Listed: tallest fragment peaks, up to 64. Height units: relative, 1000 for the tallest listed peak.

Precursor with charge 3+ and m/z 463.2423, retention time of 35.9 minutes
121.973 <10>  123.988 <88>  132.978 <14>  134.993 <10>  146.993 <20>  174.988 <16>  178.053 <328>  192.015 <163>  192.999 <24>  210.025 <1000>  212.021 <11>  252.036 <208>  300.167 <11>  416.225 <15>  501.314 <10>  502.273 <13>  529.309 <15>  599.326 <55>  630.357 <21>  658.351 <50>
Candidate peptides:
1. RASTIEMPQQAR (fairly confident, 90%)
Chemical formula: C56H98N20O19S
Explained intensity: 9%
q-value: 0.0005
Organism: Mus musculus
Residues whose order the peaks leave open: R1-T4, Q9-R12
Peak assignments: y5²⁺ at 300.167; b4 at 416.225; a5 at 501.314; y4 at 502.273; b5 at 529.309; y5 at 599.326; a6 at 630.357; b6 at 658.351

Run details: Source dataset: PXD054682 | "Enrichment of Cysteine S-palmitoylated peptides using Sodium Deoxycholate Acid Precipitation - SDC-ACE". The study covers Acyrthosiphon pisum and Mus musculus. Experimental condition: material: tissue membrane protein fraction (pooled TMT mix of six tissues); tmt channels: kidney, heart, brain, liver, brown adipose tissue, white adipose tissue (2 replicates each), tissue mixture; extract: SDC-ACE enriched de-palmitoylated peptides; method: TMTpro labelling, high pH RP fractionation, Orbitrap Exploris 480, HCD; fraction: high pH fraction 03. Protease: trypsin. Fragmentation mode: HCD.